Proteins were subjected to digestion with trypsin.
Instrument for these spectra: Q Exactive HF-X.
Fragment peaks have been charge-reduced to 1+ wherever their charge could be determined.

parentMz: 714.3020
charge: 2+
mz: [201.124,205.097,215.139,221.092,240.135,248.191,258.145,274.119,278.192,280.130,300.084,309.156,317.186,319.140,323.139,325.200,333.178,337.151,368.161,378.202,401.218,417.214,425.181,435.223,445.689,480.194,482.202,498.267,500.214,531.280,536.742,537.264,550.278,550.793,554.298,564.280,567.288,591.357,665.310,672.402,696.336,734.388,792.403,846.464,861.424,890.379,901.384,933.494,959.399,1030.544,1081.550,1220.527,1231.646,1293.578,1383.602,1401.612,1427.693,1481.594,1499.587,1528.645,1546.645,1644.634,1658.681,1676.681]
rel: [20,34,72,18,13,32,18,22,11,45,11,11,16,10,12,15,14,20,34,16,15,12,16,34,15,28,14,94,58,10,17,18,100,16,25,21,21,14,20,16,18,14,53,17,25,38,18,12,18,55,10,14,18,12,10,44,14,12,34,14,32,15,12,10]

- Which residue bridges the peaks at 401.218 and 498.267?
  The gap is 97.049, which matches proline (P), residue mass 97.053.

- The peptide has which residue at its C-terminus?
  Arginine [R].

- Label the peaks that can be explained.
  401.218 y3+ +PER
498.267 y4+ +P
890.379 y7+ +PQS[Phospho]
445.689 y7++
258.145 b3+ +GLS
567.288 y5-H3PO4+
792.403 y7-H3PO4+
959.399 y8-H3PO4+
536.742 y9-H3PO4++
240.135 b3-H2O+
665.310 parent-H3PO4++

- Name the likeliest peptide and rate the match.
  * GLSLS[Phospho]PQS[Phospho]PPER	firm

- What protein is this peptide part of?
  Treslin (TICRR, Q7Z2Z1), residues 1426 to 1437.

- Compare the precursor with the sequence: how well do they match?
  Compared with the calculated m/z (714.3020), the error amounts to 0.0 ppm.